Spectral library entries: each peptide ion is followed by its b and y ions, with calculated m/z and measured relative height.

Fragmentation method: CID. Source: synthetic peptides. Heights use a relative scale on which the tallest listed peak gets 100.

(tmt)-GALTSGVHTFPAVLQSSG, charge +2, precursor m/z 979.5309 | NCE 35
<pre>
- 471.313 (5) [b(3)]
- 491.246 (5) [y(5)]
- 527.298 (10) [b(9)^2]
- 572.361 (5) [b(4)]
- 590.314 (5) [y(6)]
- 600.832 (23) [b(10)^2]
- 649.359 (10) [b(11)^2]
- 650.338 (3) [y(13)^2]
- 659.393 (10) [b(5)]
- 684.877 (46) [b(12)^2]
- 716.414 (13) [b(6)]
- 734.411 (67) [b(13)^2]
- 744.378 (8) [y(15)^2]
- 758.404 (46) [y(8)]
- 790.954 (49) [b(14)^2]
- 800.920 (15) [y(16)^2]
- 815.482 (44) [b(7)]
- 836.439 (38) [y(17)^2]
- 854.983 (74) [b(15)^2]
- 898.499 (31) [b(16)^2]
- 905.473 (28) [y(9)]
- 942.015 (100) [b(17)^2]
- 952.541 (33) [b(8)]
- 1006.520 (5) [y(10)]
- 1053.589 (28) [b(9)]
- 1143.579 (15) [y(11)]
- 1200.657 (64) [b(10)]
- 1242.648 (3) [y(12)]
- 1297.710 (3) [b(11)]
- 1299.669 (5) [y(13)]
- 1368.747 (10) [b(12)]
- 1386.701 (5) [y(14)]
- 1467.816 (10) [b(13)]
- 1487.749 (3) [y(15)]
- 1580.900 (3) [b(14)]
</pre>

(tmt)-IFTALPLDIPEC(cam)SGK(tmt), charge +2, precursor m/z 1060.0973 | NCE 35
<pre>
- 343.254 (5) [b(1)]
- 433.297 (2) [y(2)]
- 490.323 (7) [b(2)]
- 520.329 (2) [y(3)]
- 591.370 (16) [b(3)]
- 662.407 (42) [b(4)]
- 680.360 (6) [y(4)]
- 775.492 (65) [b(5)]
- 809.402 (2) [y(5)]
- 872.544 (1) [b(6)]
- 906.455 (56) [y(6)]
- 985.628 (4) [b(7)]
- 1019.539 (46) [y(7)]
- 1100.655 (36) [b(8)]
- 1134.566 (8) [y(8)]
- 1213.739 (16) [b(9)]
- 1247.650 (3) [y(9)]
- 1344.703 (100) [y(10)]
- 1439.835 (2) [b(11)]
- 1457.787 (12) [y(11)]
- 1528.824 (6) [y(12)]
- 1629.872 (5) [y(13)]
- 1776.940 (6) [y(14)]
</pre>

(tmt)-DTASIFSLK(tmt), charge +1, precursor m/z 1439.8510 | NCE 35
<pre>
- 446.245 (2) [b(2)]
- 489.360 (9) [y(2)]
- 517.282 (6) [b(3)]
- 576.392 (21) [y(3)]
- 604.314 (17) [b(4)]
- 717.398 (25) [b(5)]
- 723.460 (28) [y(4)]
- 836.544 (14) [y(5)]
- 864.466 (39) [b(6)]
- 923.576 (21) [y(6)]
- 951.498 (35) [b(7)]
- 994.613 (10) [y(7)]
- 1064.583 (20) [b(8)]
- 1095.661 (100) [y(8)]
</pre>

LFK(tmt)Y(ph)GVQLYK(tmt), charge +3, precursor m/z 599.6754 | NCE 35
<pre>
- 270.173 (6) [y(2)^2]
- 376.276 (41) [y(1)]
- 390.744 (7) [y(4)^2]
- 431.227 (6) [b(4)^2]
- 440.279 (2) [y(5)^2]
- 459.738 (4) [b(5)^2]
- 468.789 (1) [y(6)^2]
- 509.272 (28) [b(6)^2]
- 539.339 (100) [y(2)]
- 573.302 (35) [b(7)^2]
- 590.304 (3) [y(7)^2]
- 618.418 (6) [b(3)]
- 629.844 (40) [b(8)^2]
- 652.423 (52) [y(3)]
- 711.375 (15) [b(9)^2]
- 768.933 (3) [y(8)^2]
- 780.482 (36) [y(4)]
- 842.467 (1) [y(9)^2]
- 861.447 (4) [b(4)]
- 918.469 (3) [b(5)]
- 936.572 (1) [y(6)]
- 1017.537 (17) [b(6)]
</pre>

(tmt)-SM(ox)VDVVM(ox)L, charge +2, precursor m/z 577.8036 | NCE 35
<pre>
- 279.137 (44) [y(2)]
- 378.206 (17) [y(3)]
- 464.238 (6) [b(2)]
- 563.306 (8) [b(3)]
- 678.333 (6) [b(4)]
- 777.401 (36) [b(5)]
- 876.470 (100) [b(6)]
- 1023.505 (6) [b(7)]
</pre>

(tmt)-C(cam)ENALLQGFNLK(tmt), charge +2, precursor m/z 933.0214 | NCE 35
<pre>
- 376.276 (23) [y(1)]
- 390.201 (10) [b(1)]
- 489.360 (14) [y(2)]
- 519.243 (20) [b(2)]
- 603.403 (20) [y(3)]
- 616.882 (1) [y(9)^2]
- 633.286 (29) [b(3)]
- 704.323 (52) [b(4)]
- 750.471 (14) [y(4)]
- 807.493 (67) [y(5)]
- 817.408 (100) [b(5)]
- 935.551 (2) [y(6)]
- 1048.635 (53) [y(7)]
- 1058.550 (46) [b(7)]
- 1115.572 (11) [b(8)]
- 1161.719 (27) [y(8)]
- 1232.756 (27) [y(9)]
- 1262.640 (13) [b(9)]
- 1346.799 (19) [y(10)]
- 1376.683 (13) [b(10)]
- 1475.842 (8) [y(11)]
- 1489.767 (16) [b(11)]
</pre>

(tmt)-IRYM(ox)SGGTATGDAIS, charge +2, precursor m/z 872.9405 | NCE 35
<pre>
- 343.254 (1) [b(1)]
- 499.355 (2) [b(2)]
- 556.292 (2) [b(8)^2]
- 591.811 (3) [b(9)^2]
- 634.304 (2) [y(7)]
- 642.334 (4) [b(10)^2]
- 662.419 (1) [b(3)]
- 670.845 (7) [b(11)^2]
- 728.359 (100) [b(12)^2]
- 735.352 (1) [y(8)]
- 763.877 (85) [b(13)^2]
- 792.373 (1) [y(9)]
- 809.454 (4) [b(4)]
- 820.419 (84) [b(14)^2]
- 849.395 (2) [y(10)]
- 1111.577 (2) [b(8)]
- 1182.614 (3) [b(9)]
- 1283.661 (2) [b(10)]
- 1402.627 (1) [y(14)]
- 1526.747 (2) [b(13)]
</pre>

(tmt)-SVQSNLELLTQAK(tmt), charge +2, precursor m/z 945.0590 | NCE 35
<pre>
- 317.202 (20) [b(1)]
- 376.276 (39) [y(1)]
- 416.271 (27) [b(2)]
- 447.313 (46) [y(2)]
- 516.319 (8) [y(7)^2]
- 544.329 (41) [b(3)]
- 575.371 (31) [y(3)]
- 631.361 (17) [b(4)]
- 676.419 (91) [y(4)]
- 745.404 (56) [b(5)]
- 789.503 (65) [y(5)]
- 858.488 (49) [b(6)]
- 902.587 (73) [y(6)]
- 987.531 (100) [b(7)]
- 1031.630 (49) [y(7)]
- 1100.615 (77) [b(8)]
- 1144.714 (28) [y(8)]
- 1213.699 (68) [b(9)]
- 1258.757 (22) [y(9)]
- 1314.747 (20) [b(10)]
- 1345.789 (42) [y(10)]
- 1442.805 (15) [b(11)]
- 1473.847 (26) [y(11)]
- 1513.842 (18) [b(12)]
- 1572.916 (11) [y(12)]
</pre>

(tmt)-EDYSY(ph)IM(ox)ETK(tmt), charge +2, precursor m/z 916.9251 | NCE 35
<pre>
- 359.213 (19) [b(1)]
- 376.276 (90) [y(1)]
- 474.240 (100) [b(2)]
- 477.323 (21) [y(2)]
- 606.366 (9) [y(3)]
- 637.303 (14) [b(3)]
- 680.309 (2) [y(8)^2]
- 724.335 (7) [b(4)]
- 737.822 (1) [y(9)^2]
- 753.401 (8) [y(4)]
- 866.485 (19) [y(5)]
- 967.365 (7) [b(5)]
- 1080.449 (14) [b(6)]
- 1109.515 (5) [y(6)]
- 1196.547 (9) [y(7)]
- 1227.484 (5) [b(7)]
- 1356.527 (9) [b(8)]
- 1359.610 (60) [y(8)]
- 1457.574 (6) [b(9)]
- 1474.637 (8) [y(9)]
</pre>

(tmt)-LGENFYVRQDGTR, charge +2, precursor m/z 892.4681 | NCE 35
<pre>
- 333.188 (51) [y(3)]
- 343.254 (22) [b(1)]
- 400.276 (6) [b(2)]
- 448.215 (6) [y(4)]
- 529.318 (32) [b(3)]
- 576.274 (5) [y(5)]
- 604.835 (2) [b(8)^2]
- 628.313 (11) [y(10)^2]
- 643.361 (7) [b(4)]
- 668.864 (2) [b(9)^2]
- 692.834 (2) [y(11)^2]
- 721.345 (3) [y(12)^2]
- 726.378 (50) [b(10)^2]
- 732.375 (2) [y(6)]
- 790.430 (8) [b(5)]
- 805.412 (33) [b(12)^2]
- 831.443 (3) [y(7)]
- 953.493 (7) [b(6)]
- 994.506 (2) [y(8)]
- 1052.561 (10) [b(7)]
- 1141.575 (2) [y(9)]
- 1208.662 (6) [b(8)]
- 1255.618 (9) [y(10)]
- 1336.721 (5) [b(9)]
- 1441.682 (3) [y(12)]
- 1451.748 (100) [b(10)]
- 1609.817 (9) [b(12)]
</pre>

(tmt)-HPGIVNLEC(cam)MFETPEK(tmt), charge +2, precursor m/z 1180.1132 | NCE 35
<pre>
- 367.229 (47) [b(1)]
- 376.276 (35) [y(1)]
- 464.282 (6) [b(2)]
- 505.318 (10) [y(2)]
- 521.303 (5) [b(3)]
- 545.316 (2) [b(8)^2]
- 602.371 (100) [y(3)]
- 625.332 (2) [b(9)^2]
- 634.387 (27) [b(4)]
- 635.804 (12) [y(8)^2]
- 703.419 (53) [y(4)]
- 733.456 (17) [b(5)]
- 832.461 (25) [y(5)]
- 847.499 (13) [b(6)]
- 863.423 (1) [y(12)^2]
- 879.431 (4) [b(13)^2]
- 948.476 (2) [y(14)^2]
- 960.583 (14) [b(7)]
- 979.530 (27) [y(6)]
- 997.002 (64) [y(15)^2]
- 1089.625 (49) [b(8)]
- 1110.570 (16) [y(7)]
- 1249.656 (4) [b(9)]
- 1270.601 (26) [y(8)]
- 1380.697 (7) [b(10)]
- 1399.644 (26) [y(9)]
- 1512.728 (11) [y(10)]
- 1527.765 (10) [b(11)]
- 1626.771 (25) [y(11)]
- 1656.807 (30) [b(12)]
- 1725.839 (21) [y(12)]
- 1757.855 (15) [b(13)]
- 1838.923 (4) [y(13)]
- 1854.908 (2) [b(14)]
- 1895.944 (4) [y(14)]
- 1983.951 (11) [b(15)]
- 1992.997 (60) [y(15)]
</pre>